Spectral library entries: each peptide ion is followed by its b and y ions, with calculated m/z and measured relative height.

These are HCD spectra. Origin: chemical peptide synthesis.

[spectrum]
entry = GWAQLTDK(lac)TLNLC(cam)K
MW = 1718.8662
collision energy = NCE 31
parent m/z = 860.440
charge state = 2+
ProductMz	Intensity (%)	Annotation
147.113	66	y(1)
244.108	100	b(2)
307.143	1	y(2)
315.145	64	b(3)
443.204	23	b(4)
556.288	15	b(5)
647.354	5	y(5)
657.336	6	b(6)
772.362	4	b(7)
1063.545	9	y(8)
1164.593	4	y(9)
1186.610	1	b(10)
1405.736	1	y(11)
1413.737	1	b(12)

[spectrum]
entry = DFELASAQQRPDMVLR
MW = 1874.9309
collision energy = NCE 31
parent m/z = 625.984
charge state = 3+
ProductMz	Intensity (%)	Annotation
175.119	100	y(1)
263.103	68	b(2)
288.203	15	y(2)
365.699	2	y(6)(2+)
387.271	8	y(3)
392.145	39	b(3)
443.750	2	y(7)(2+)
505.229	4	b(4)
507.779	17	y(8)(2+)
518.312	19	y(4)
571.809	8	y(9)(2+)
576.266	5	b(5)
607.327	20	y(10)(2+)
650.843	53	y(11)(2+)
686.362	82	y(12)(2+)
730.392	7	y(6)
734.336	3	b(7)
742.904	87	y(13)(2+)
807.425	46	y(14)(2+)
851.417	5	b(15)(2+)
862.394	4	b(8)
880.959	4	y(15)(2+)
990.453	2	b(9)

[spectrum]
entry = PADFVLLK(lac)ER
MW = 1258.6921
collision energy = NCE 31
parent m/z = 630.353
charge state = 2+
ProductMz	Intensity (%)	Annotation
169.097	46	b(2)
175.119	43	y(1)
284.124	100	b(3)
304.162	12	y(2)
431.193	47	b(4)
488.795	1	y(7)(2+)
504.278	20	y(3)
530.261	27	b(5)
543.297	2	b(9)(2+)
617.362	44	y(4)
643.345	9	b(6)
730.446	92	y(5)
756.429	1	b(7)
829.514	54	y(6)
976.583	43	y(7)
1091.609	45	y(8)
1162.647	39	y(9)

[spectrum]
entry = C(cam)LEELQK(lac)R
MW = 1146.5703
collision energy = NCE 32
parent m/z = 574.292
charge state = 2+
ProductMz	Intensity (%)	Annotation
175.119	31	y(1)
308.692	5	y(4)(2+)
375.235	13	y(2)
403.165	2	b(3)
503.294	18	y(3)
616.378	28	y(4)
745.420	46	y(5)
874.463	100	y(6)
987.547	9	y(7)

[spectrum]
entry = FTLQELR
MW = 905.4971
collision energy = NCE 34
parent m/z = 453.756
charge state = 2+
ProductMz	Intensity (%)	Annotation
175.119	33	y(1)
249.123	13	b(2)
273.156	1	y(4)(2+)
288.203	35	y(2)
329.698	3	y(5)(2+)
417.246	18	y(3)
545.304	58	y(4)
658.388	100	y(5)
759.436	51	y(6)

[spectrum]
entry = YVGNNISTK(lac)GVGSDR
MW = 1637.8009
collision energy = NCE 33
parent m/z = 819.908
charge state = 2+
ProductMz	Intensity (%)	Annotation
175.119	18	y(1)
263.139	7	b(2)
434.199	65	y(4)
434.203	65	b(4)
533.268	24	y(5)
546.288	9	y(10)(2+)
603.310	5	y(11)(2+)
603.312	5	b(11)(2+)
1106.548	100	b(10)
1205.612	65	y(11)
1205.616	65	b(11)
1464.697	10	b(14)

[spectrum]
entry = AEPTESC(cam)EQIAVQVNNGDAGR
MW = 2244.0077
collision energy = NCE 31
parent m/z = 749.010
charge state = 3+
ProductMz	Intensity (%)	Annotation
175.119	25	y(1)
201.087	34	b(2)
232.140	8	y(2)
295.138	2	y(6)(2+)
298.140	3	b(3)
303.178	46	y(3)
352.160	2	y(7)(2+)
399.187	3	b(4)
401.694	1	y(8)(2+)
418.204	6	y(4)
465.723	6	y(9)(2+)
475.226	35	y(5)
515.257	2	y(10)(2+)
528.230	9	b(5)
589.269	32	y(6)
607.318	1	y(12)(2+)
615.262	2	b(6)
703.312	100	y(7)
775.293	4	b(7)
802.380	81	y(8)
904.335	5	b(8)
930.439	74	y(9)
1022.971	2	y(19)(2+)
1029.507	41	y(10)
1032.394	30	b(9)
1100.544	35	y(11)
1145.478	9	b(10)
1213.628	3	y(12)
1216.515	13	b(11)
1315.583	1	b(12)
1341.687	3	y(13)
1443.642	2	b(13)
1470.729	2	y(14)

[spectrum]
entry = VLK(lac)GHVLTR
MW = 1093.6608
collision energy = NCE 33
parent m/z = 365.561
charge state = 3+
ProductMz	Intensity (%)	Annotation
175.119	84	y(1)
213.160	6	b(2)
276.167	17	y(2)
304.182	2	b(5)(2+)
313.193	31	y(5)(2+)
341.703	16	y(6)(2+)
389.251	46	y(3)
413.276	1	b(3)
441.761	38	y(7)(2+)
488.319	60	y(4)
498.303	8	y(8)(2+)
607.356	8	b(5)
625.378	21	y(5)
682.399	100	y(6)
882.516	21	y(7)

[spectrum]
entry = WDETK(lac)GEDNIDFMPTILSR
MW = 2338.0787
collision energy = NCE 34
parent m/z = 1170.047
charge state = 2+
ProductMz	Intensity (%)	Annotation
175.119	18	y(1)
262.151	14	y(2)
302.114	10	b(2)
375.235	23	y(3)
431.156	10	b(3)
488.319	7	y(4)
532.204	5	b(4)
589.367	4	y(5)
686.420	100	y(6)
732.320	3	b(5)
817.460	37	y(7)
964.528	45	y(8)
1079.555	54	y(9)
1192.639	17	y(10)
1306.682	26	y(11)
1421.709	25	y(12)
1550.752	10	y(13)
1607.773	51	y(14)
1807.890	11	y(15)
1908.937	6	y(16)

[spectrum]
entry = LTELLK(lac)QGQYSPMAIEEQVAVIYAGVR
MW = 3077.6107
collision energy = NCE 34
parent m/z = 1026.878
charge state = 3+
ProductMz	Intensity (%)	Annotation
175.119	16	y(1)
215.139	9	b(2)
274.187	3	y(2)
331.209	16	y(3)
344.182	20	b(3)
402.246	15	y(4)
457.266	19	b(4)
538.317	2	y(10)(2+)
565.309	37	y(5)
570.350	10	b(5)
667.354	3	b(11)(2+)
667.359	3	y(12)(2+)
678.393	46	y(6)
715.880	1	b(12)(2+)
770.466	14	b(6)
777.462	37	y(7)
848.499	100	y(8)
898.524	8	b(7)
947.567	37	y(9)
955.546	3	b(8)
1075.626	26	y(10)
1083.604	7	b(9)
1204.668	25	y(11)
1246.668	6	b(10)
1333.700	41	b(11)
1333.711	41	y(12)
1446.795	12	y(13)
1517.832	6	y(14)
1632.830	1	b(14)
1648.873	2	y(15)
1745.914	5	b(15)
1745.925	5	y(16)

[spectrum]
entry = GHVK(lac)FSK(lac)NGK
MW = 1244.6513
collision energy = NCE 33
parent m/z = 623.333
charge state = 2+
ProductMz	Intensity (%)	Annotation
147.113	5	y(1)
195.088	100	b(2)
204.134	11	y(2)
294.156	38	b(3)
318.177	11	y(3)
494.272	15	b(4)
518.293	7	y(4)
521.769	1	b(8)(2+)
550.280	2	b(9)(2+)
594.822	7	y(9)(2+)
605.325	18	y(5)
641.341	9	b(5)
728.373	4	b(6)
752.394	28	y(6)
928.489	4	b(7)
952.510	42	y(7)
1042.532	3	b(8)
1051.578	42	y(8)
1099.553	3	b(9)

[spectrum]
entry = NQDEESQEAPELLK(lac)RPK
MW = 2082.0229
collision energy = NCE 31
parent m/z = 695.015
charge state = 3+
ProductMz	Intensity (%)	Annotation
147.113	4	y(1)
243.109	50	b(2)
244.166	39	y(2)
300.695	1	y(4)(2+)
358.136	12	b(3)
400.267	22	y(3)
413.779	5	y(6)(2+)
478.300	2	y(7)(2+)
487.178	6	b(4)
526.827	71	y(8)(2+)
562.345	25	y(9)(2+)
600.383	24	y(4)
616.221	7	b(5)
626.867	16	y(10)(2+)
690.896	18	y(11)(2+)
703.253	4	b(6)
713.467	26	y(5)
734.412	39	y(12)(2+)
798.933	17	y(13)(2+)
826.551	21	y(6)
831.312	4	b(7)
863.455	29	y(14)(2+)
920.440	4	b(15)(2+)
920.968	63	y(15)(2+)
955.594	7	y(7)
960.354	2	b(8)
1031.391	1	b(9)
1052.646	100	y(8)
1123.683	32	y(9)
1252.726	10	y(10)
1257.487	1	b(11)
1380.785	1	y(11)
1467.817	2	y(12)
1596.859	1	y(13)